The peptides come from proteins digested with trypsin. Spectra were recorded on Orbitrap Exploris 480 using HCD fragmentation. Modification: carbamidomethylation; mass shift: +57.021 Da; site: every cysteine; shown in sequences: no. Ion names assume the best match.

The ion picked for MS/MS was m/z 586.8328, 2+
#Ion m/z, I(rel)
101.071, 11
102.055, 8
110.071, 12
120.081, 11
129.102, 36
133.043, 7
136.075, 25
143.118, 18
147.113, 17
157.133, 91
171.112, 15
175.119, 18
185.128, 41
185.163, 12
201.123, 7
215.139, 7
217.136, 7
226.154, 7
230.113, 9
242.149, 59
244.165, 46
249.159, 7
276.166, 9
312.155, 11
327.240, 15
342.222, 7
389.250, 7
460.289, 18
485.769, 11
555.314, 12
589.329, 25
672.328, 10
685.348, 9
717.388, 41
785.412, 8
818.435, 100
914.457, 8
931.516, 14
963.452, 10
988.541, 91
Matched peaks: y7 (818.44) | a2 (157.13) | y9 (988.54) | b3 (242.15) | b2 (185.13) | y6 (717.39) | y5 (589.33) | y4 (460.29) | internal LG-CO (143.12) | y1 (175.12) | internal LG (171.11) | y8 (931.52) | y9-H2O 2+ (485.77) | Imm-Q (101.07) | internal TQ (230.11) | y2 (276.17) | Imm-E (102.06) | internal LT (215.14) | y3 (389.25)
Candidate peptides:
1. ALGLTQEALTR [99%]
Modifications: none; Chemical formula: C50H89N15O17; Theoretical neutral mass: 1171.6561 Da; Explained intensity: 68%; Backbone bonds with an ion: 9 of 10; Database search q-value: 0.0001; Residues whose order the peaks leave open: A1-L2